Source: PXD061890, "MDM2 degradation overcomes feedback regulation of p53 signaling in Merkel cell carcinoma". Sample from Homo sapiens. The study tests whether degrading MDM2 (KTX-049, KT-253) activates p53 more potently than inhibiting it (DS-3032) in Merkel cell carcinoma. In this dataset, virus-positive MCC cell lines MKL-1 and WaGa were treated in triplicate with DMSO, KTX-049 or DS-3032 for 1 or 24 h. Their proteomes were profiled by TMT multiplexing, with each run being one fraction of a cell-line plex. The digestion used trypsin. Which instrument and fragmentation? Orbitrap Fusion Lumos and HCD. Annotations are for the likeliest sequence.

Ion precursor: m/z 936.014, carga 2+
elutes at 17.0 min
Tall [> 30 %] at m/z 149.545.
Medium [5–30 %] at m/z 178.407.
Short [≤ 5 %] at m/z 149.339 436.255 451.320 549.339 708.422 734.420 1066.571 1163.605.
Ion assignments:
- y1, 451.320
- y3, 708.422
- y7, 1066.571
- b1, 436.255
- b2, 549.339
- b4, 734.420
- b9, 1163.605
Proposed sequence: [TMTpro]-MIGQATAADQEK[TMTpro]
Match confidence: good, 90%
Chemical formula: C67[13C]14H137N17[15N]4O26S | Explained intensity: 7% | Cleavages seen: 6 of 11